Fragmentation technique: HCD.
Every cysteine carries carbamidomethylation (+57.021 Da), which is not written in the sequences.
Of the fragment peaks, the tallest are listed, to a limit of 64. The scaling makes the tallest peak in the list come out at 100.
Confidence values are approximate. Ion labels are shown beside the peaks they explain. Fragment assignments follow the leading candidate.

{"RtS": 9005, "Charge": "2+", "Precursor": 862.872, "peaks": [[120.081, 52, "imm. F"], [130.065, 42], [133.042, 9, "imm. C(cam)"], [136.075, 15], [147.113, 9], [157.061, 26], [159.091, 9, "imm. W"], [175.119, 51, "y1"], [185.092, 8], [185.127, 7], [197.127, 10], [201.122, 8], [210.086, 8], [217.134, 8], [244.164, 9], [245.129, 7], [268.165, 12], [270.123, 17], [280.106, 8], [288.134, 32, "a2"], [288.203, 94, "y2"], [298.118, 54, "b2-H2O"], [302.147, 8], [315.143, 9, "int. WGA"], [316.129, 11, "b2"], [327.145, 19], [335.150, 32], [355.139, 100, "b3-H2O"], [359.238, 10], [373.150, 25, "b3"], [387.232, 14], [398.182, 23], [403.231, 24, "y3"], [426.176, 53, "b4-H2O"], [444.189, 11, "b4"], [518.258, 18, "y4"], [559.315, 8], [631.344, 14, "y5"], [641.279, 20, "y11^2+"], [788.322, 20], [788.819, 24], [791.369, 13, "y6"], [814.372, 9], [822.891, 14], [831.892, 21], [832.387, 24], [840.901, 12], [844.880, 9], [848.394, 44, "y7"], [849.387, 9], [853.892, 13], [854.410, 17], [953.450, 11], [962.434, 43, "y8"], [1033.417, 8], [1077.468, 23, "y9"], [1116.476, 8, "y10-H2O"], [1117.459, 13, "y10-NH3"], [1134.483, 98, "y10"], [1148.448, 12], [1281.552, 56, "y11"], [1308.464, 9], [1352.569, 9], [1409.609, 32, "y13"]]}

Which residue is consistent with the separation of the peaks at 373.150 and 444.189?
The gap amounts to 71.039; the matching residue is alanine (A) at residue mass 71.037.

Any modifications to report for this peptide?
None to report.

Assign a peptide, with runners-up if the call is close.
EWGAFGDNGCLDDIR
ID confidence: 0.99
Other contenders: none found

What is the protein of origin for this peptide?
Hexokinase-1 (HK1, P19367), residues 708 to 722.

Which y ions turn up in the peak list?
y1, y2, y3, y4, y5, y6, y7, y8, y9, y10, y11 and y13.

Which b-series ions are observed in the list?
b2, b3 and b4.

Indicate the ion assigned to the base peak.
The peak at m/z 355.139 is b3-H2O: the first 3 residues (EWG), charge 1+ after loss of water.